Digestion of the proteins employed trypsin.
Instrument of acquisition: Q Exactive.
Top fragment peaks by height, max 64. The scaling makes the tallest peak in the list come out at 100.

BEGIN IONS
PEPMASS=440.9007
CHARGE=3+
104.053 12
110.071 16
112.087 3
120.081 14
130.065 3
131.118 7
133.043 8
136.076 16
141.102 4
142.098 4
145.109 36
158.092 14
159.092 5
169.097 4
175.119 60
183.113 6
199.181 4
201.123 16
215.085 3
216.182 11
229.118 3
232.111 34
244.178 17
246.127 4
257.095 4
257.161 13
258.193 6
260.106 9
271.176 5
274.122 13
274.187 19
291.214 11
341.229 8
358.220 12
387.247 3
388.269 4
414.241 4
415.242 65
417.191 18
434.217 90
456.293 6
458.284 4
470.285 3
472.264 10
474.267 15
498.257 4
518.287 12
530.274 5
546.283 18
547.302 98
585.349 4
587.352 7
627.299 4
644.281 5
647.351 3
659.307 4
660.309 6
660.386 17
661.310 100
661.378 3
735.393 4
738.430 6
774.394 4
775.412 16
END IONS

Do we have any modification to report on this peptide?
Yes. Present: an iTRAQ 4-plex tag on the N-terminus and carbamidomethylation on C8.

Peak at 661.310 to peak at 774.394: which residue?
That is a gap of 113.084, so it matches leucine or isoleucine (L/I) (residue mass 113.084).

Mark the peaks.
b5 = 661.31, y4 = 547.30, y3 = 434.22, b3 = 415.24, y1 = 175.12, tag ion = 145.11, int. C[+57.0215]V-CO = 232.11, y2 = 274.19, b4 = 546.28, y3-NH3 = 417.19, y5 = 660.39, b1 = 244.18, int. DI-CO = 201.12, y6 = 775.41, y1-NH3 = 158.09, int. LC[+57.0215] = 274.12, y2-NH3 = 257.16, b2 = 358.22, a4 = 518.29, imm. M = 104.05, a1 = 216.18, int. C[+57.0215]V = 260.11, imm. C(cam) = 133.04, y4-NH3 = 530.27, b5-NH3 = 644.28, int. LC[+57.0215]-CO = 246.13, b6 = 774.39, imm. R-NH3 = 112.09, a3 = 387.25, int. DI = 229.12

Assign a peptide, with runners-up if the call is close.
[+144.1021]-VNGMDILC[+57.0215]VR
Confidence in the match: very high